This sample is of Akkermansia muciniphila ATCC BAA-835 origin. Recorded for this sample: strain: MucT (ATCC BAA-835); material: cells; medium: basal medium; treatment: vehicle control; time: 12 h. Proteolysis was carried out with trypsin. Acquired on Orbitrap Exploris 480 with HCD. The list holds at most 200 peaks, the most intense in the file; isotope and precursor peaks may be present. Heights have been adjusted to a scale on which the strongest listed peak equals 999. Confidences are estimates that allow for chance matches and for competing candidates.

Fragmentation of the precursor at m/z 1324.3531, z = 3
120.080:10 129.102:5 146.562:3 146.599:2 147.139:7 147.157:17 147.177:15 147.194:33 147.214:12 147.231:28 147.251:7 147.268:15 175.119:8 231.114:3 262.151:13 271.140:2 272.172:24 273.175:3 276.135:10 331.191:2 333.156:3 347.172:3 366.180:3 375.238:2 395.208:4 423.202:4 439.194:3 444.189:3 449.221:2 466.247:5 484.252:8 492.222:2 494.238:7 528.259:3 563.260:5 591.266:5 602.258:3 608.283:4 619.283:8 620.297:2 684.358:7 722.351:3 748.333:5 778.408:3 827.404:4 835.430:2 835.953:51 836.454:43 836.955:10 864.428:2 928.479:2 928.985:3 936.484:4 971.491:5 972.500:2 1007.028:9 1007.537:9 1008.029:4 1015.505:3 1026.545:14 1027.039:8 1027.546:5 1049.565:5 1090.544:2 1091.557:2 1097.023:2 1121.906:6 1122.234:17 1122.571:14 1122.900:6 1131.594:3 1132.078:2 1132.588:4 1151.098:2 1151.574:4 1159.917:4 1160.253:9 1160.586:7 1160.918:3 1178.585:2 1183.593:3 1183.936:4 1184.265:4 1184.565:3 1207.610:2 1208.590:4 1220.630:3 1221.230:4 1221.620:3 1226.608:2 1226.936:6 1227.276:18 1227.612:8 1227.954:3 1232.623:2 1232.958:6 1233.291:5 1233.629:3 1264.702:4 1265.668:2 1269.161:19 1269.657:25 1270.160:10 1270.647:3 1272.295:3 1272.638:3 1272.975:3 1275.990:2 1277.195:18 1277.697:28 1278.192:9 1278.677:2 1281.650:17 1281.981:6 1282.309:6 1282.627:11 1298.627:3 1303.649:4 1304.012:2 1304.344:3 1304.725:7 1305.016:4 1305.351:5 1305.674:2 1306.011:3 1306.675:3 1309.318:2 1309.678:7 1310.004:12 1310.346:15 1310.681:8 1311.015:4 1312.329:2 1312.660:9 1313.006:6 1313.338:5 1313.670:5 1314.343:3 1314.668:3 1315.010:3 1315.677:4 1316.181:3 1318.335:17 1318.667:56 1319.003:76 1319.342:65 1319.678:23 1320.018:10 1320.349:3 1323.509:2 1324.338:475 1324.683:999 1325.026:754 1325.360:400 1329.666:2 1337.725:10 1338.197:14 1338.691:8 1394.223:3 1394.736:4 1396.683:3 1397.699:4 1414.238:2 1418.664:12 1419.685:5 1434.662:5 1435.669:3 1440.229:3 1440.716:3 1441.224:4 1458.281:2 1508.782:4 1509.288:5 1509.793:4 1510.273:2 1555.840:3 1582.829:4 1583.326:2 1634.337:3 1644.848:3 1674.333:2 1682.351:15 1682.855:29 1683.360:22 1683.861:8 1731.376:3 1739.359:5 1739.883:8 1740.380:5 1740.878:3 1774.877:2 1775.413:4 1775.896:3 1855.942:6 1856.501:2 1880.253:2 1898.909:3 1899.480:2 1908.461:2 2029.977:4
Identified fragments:
175.12 → y1
262.15 → y2
528.26 → y4
684.36 → y5
835.95 → y15++
928.99 → y17++
1007.03 → y19++
1220.63 → y23++
1277.20 → y24++
1555.84 → y30++
1305.35 → y38+++
1303.65 → b14
1418.66 → b15
1151.10 → b24++
1207.61 → b25++
449.22 → y7-NH3++
1312.66 → y11-H2O
1184.57 → b13-H2O
971.49 → b20-NH3++
1318.34 → prec-H2O+++
1318.67 → prec-NH3+++
120.08 → immonium F
836.45 → y15++ isotope
836.96 → y15++ 2nd isotope
1007.54 → y19++ isotope
1277.70 → y24++ isotope
1278.19 → y24++ 2nd isotope
1313.67 → y11-H2O isotope
1314.67 → y11-H2O 2nd isotope
1315.68 → y11-H2O 3rd isotope
1319.00 → prec-NH3+++ isotope
1319.34 → prec-NH3+++ 2nd isotope
1319.68 → prec-NH3+++ 3rd isotope
Interpretation: GAVTVSTNMAGRGTDIKLGEGVADLGGLFVLGTERHESR (high, 90%)
Monoisotopic mass: 3970.0331 Da
Error: +1.1 ppm
Intensity explained: 13%
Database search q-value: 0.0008
Protein: Protein translocase subunit SecA (secA, B2UPV6)
Protein positions: 671-709
Species: Akkermansia muciniphila
Neutral mass: 3970.037 Da